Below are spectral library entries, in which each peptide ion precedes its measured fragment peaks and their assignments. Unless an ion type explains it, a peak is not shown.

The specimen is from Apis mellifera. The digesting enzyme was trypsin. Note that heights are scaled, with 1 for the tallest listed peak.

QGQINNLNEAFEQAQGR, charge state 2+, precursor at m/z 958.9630
86.098,0.09 [imm. L/I] 101.073,0.46 [a1]
168.076,0.09 [b2-H2O] 169.062,0.12 [b2-NH3]
175.123,0.12 [y1] 186.087,0.21 [b2]
232.140,0.41 [y2] 296.137,0.13 [b3-H2O]
297.120,1.00 [b3-NH3] 299.171,0.08 [int. GQI]
314.147,0.51 [b3] 343.174,0.10 [y3-NH3]
360.198,0.36 [y3] 410.207,0.22 [b4-NH3]
413.220,0.08 [y4-H2O] 427.228,0.07 [b4]
431.239,0.34 [y4] 471.221,0.10 [int. NLNE]
541.271,0.10 [b5] 542.269,0.10 [y5-NH3]
559.298,0.30 [y5] 638.296,0.36 [b6-NH3]
688.331,0.47 [y6] 689.346,0.11 [y6 13C]
751.373,0.36 [b7-NH3] 835.401,0.46 [y7]
836.415,0.10 [y7 13C] 906.441,0.63 [y8]
907.430,0.23 [y8 13C] 949.962,0.76 [precursor-H2O(2+)]
950.451,0.45 [precursor-NH3(2+)] 993.466,0.11 [b9-H2O]
994.461,0.13 [b9-NH3] 1011.470,0.08 [b9]
1035.489,0.51 [y9] 1149.526,0.72 [y10]
1262.615,0.22 [y11] 1376.653,0.38 [y12]
1490.693,0.41 [y13] 1603.800,0.09 [y14]
1604.793,0.10 [y14 13C]
Probability correct: 99%

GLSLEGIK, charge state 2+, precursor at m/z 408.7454
84.081,0.12 [imm. K-NH3] 86.097,0.87 [imm. L/I]
129.102,0.22 [y1-H2O] 130.089,0.16 [y1-NH3]
143.119,1.00 [a2] 147.113,0.21 [y1]
171.111,0.08 [b2] 173.128,0.25 [int. LS-CO]
201.121,0.09 [int. LS] 240.137,0.04 [b3-H2O]
242.192,0.02 [y2-H2O] 258.153,0.03 [b3]
300.154,0.04 [int. LEG] 312.153,0.05 [int. SLE-H2O]
317.220,0.14 [y3] 330.165,0.03 [int. SLE]
387.188,0.09 [int. SLEG] 388.199,0.01 [int. SLEG 13C]
399.740,0.02 [precursor-H2O(2+)] 428.254,0.08 [y4-H2O]
446.263,0.12 [y4] 472.276,0.05 [a5]
500.262,0.03 [b5] 559.341,0.05 [y5]
628.378,0.02 [y6-H2O] 646.378,0.29 [y6]
647.373,0.03 [y6 13C]
Probability correct: 99%